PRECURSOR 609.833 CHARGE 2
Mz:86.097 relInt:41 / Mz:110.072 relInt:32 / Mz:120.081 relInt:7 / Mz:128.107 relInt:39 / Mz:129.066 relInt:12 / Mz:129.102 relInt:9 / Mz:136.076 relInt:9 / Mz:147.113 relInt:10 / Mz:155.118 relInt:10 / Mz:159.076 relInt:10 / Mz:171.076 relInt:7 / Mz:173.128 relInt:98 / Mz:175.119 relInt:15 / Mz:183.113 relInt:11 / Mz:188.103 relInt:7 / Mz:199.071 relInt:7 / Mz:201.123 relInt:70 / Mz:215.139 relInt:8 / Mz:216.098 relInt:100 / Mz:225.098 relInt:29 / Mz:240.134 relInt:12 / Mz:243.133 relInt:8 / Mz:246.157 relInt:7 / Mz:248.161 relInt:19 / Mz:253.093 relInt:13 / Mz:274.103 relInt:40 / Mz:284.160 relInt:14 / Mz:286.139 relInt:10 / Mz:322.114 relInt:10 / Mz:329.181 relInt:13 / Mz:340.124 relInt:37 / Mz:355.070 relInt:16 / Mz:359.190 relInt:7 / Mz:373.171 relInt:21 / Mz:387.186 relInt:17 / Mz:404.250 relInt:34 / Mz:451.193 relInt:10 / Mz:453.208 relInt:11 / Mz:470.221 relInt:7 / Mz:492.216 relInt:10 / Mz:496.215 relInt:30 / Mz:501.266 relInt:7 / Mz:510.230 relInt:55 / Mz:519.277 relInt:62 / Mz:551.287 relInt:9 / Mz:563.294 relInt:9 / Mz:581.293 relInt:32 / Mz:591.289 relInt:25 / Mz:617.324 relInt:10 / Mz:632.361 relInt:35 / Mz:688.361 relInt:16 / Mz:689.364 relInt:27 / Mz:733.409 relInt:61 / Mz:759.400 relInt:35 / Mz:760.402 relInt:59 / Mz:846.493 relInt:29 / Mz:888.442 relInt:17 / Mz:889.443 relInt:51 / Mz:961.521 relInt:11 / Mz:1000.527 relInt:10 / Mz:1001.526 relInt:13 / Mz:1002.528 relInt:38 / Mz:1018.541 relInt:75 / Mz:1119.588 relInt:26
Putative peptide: VTGDLTLN[Deamidated]GVTK, very high
Elemental formula: C52H91N13O20; Theoretical neutral mass: 1217.6503 Da; Share of listed intensity explained: 46%; Source protein: YceI family protein (Pden_0892, A1B0F9); Order not shown by the fragments: G9-V10
Fragment matches:
Mz:86.097 relInt:41 label:immonium L/I / Mz:110.072 relInt:32 label:unassigned / Mz:120.081 relInt:7 label:unassigned / Mz:128.107 relInt:39 label:unassigned / Mz:129.066 relInt:12 label:unassigned / Mz:129.102 relInt:9 label:y1-H2O / Mz:136.076 relInt:9 label:unassigned / Mz:147.113 relInt:10 label:y1 / Mz:155.118 relInt:10 label:unassigned / Mz:159.076 relInt:10 label:int. TG / Mz:171.076 relInt:7 label:unassigned / Mz:173.128 relInt:98 label:a2 / Mz:175.119 relInt:15 label:unassigned / Mz:183.113 relInt:11 label:b2-H2O / Mz:188.103 relInt:7 label:unassigned / Mz:199.071 relInt:7 label:unassigned / Mz:201.123 relInt:70 label:b2 / Mz:215.139 relInt:8 label:int. LT / Mz:216.098 relInt:100 label:unassigned / Mz:225.098 relInt:29 label:unassigned / Mz:240.134 relInt:12 label:b3-H2O / Mz:243.133 relInt:8 label:unassigned / Mz:246.157 relInt:7 label:unassigned / Mz:248.161 relInt:19 label:y2 / Mz:253.093 relInt:13 label:unassigned / Mz:274.103 relInt:40 label:int. TGD / Mz:284.160 relInt:14 label:unassigned / Mz:286.139 relInt:10 label:int. GDL / Mz:322.114 relInt:10 label:unassigned / Mz:329.181 relInt:13 label:unassigned / Mz:340.124 relInt:37 label:unassigned / Mz:355.070 relInt:16 label:unassigned / Mz:359.190 relInt:7 label:unassigned / Mz:373.171 relInt:21 label:b4 / Mz:387.186 relInt:17 label:int. TGDL / Mz:404.250 relInt:34 label:y4 / Mz:451.193 relInt:10 label:unassigned / Mz:453.208 relInt:11 label:unassigned / Mz:470.221 relInt:7 label:unassigned / Mz:492.216 relInt:10 label:unassigned / Mz:496.215 relInt:30 label:unassigned / Mz:501.266 relInt:7 label:y5-H2O / Mz:510.230 relInt:55 label:unassigned / Mz:519.277 relInt:62 label:y5 / Mz:551.287 relInt:9 label:y11-H2O^2 / Mz:563.294 relInt:9 label:unassigned / Mz:581.293 relInt:32 label:unassigned / Mz:591.289 relInt:25 label:unassigned / Mz:617.324 relInt:10 label:unassigned / Mz:632.361 relInt:35 label:y6 / Mz:688.361 relInt:16 label:unassigned / Mz:689.364 relInt:27 label:unassigned / Mz:733.409 relInt:61 label:y7 / Mz:759.400 relInt:35 label:unassigned / Mz:760.402 relInt:59 label:unassigned / Mz:846.493 relInt:29 label:y8 / Mz:888.442 relInt:17 label:unassigned / Mz:889.443 relInt:51 label:unassigned / Mz:961.521 relInt:11 label:y9 / Mz:1000.527 relInt:10 label:y10-H2O / Mz:1001.526 relInt:13 label:unassigned / Mz:1002.528 relInt:38 label:unassigned / Mz:1018.541 relInt:75 label:y10 / Mz:1119.588 relInt:26 label:y11

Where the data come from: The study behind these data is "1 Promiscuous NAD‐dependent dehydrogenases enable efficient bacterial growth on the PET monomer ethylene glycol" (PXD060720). Sample from Paracoccus denitrificans SD1. The study asks which enzymes let Paracoccus denitrificans grow on the PET monomer ethylene glycol. Label-free whole-cell proteomics compared cells grown on ethylene glycol with cells grown on glyoxylate, and also profiled laboratory-evolved strains grown on ethylene glycol. Conditions of this sample: material: cells. enzyme=trypsin. Fragment spectra were generated by HCD and measured on Orbitrap Exploris 480.